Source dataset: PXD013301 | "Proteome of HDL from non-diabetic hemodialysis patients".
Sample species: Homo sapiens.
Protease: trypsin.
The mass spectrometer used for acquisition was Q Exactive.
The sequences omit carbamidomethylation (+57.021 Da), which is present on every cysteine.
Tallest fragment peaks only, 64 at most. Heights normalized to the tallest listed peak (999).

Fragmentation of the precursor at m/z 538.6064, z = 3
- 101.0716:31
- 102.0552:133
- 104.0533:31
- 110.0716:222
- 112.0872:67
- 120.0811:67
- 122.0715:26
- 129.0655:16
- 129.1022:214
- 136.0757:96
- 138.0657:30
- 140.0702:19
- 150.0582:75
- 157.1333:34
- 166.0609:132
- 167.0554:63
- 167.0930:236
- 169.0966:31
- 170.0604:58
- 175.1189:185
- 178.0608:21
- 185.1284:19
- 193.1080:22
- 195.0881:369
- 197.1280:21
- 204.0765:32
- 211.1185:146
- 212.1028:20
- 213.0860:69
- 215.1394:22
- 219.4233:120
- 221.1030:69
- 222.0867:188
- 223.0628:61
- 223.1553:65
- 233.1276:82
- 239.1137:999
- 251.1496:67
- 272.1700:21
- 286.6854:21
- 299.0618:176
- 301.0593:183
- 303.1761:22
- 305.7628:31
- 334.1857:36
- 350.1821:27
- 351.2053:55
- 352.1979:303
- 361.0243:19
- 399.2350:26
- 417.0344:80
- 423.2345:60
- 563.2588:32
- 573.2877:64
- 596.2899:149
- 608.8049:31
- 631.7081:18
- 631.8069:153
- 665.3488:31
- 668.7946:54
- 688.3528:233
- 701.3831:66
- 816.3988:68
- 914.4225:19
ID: THLAPYS(+27.99)DELRQR
Confidence: 85%
Chemical formula: C69H108N22O23
Matched intensity: 53%
Protein match: Apolipoprotein A-I (APOA1, P02647)
Position in protein: 185-197
Observed mass: 1612.797 Da
Stretches of unproven order: T1-H2, P5-D8, L10-R11
What each peak is:
- 101.0716: imm(Q)
- 102.0552: imm(E)
- 110.0716: imm(H)
- 112.0872: imm(R-NH3)
- 136.0757: imm(Y)
- 157.1333: int LA-CO
- 169.0966: int AP
- 175.1189: y1
- 185.1284: int LA
- 211.1185: a2
- 221.1030: b2-H2O
- 223.1553: int HL-CO
- 239.1137: b2
- 251.1496: int HL
- 286.6854: y4^2
- 303.1761: y2
- 334.1857: b3-H2O
- 351.2053: y5^2
- 352.1979: b3
- 399.2350: int ELR
- 423.2345: b4
- 596.2899: y9^2
- 631.8069: y10^2
- 688.3528: y11^2
- 914.4225: y7-NH3